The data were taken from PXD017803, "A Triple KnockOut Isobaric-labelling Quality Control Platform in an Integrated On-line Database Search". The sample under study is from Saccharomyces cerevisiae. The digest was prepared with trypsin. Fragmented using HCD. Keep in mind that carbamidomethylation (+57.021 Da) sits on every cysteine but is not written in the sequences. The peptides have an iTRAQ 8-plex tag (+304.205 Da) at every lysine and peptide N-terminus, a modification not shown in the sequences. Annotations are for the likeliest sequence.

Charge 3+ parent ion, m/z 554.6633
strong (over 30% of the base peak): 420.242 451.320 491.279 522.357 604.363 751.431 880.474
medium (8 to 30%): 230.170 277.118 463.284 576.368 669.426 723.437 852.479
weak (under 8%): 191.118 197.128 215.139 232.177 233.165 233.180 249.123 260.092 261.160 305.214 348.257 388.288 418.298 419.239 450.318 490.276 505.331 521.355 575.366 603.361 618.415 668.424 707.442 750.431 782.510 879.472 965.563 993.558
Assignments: 233.165 [internal-IF-CO] | 249.123 [internal-FE-CO] | 261.160 [internal-IF] | 277.118 [internal-FE] | 305.214 [intact tag] | 420.242 [b1+] | 451.320 [y1+] | 463.284 [a2+] | 491.279 [b2+] | 505.331 [y2-NH3+] | 522.357 [y2+] | 576.368 [a3+] | 604.363 [b3+] | 669.426 [y3+] | 723.437 [a4+] | 751.431 [b4+] | 782.510 [y4+] | 852.479 [a5+] | 880.474 [b5+] | 965.563 [a6+] | 993.558 [b6+]
Top hit: DAIFELFAK (prob. 99%)
Molecular formula: C65[13C]14H124N16[15N]2O20 | Source protein: Nuclear localization sequence-binding protein (NSR1, P27476) | Taxon: Saccharomyces cerevisiae | Neutral mass: 1660.968 Da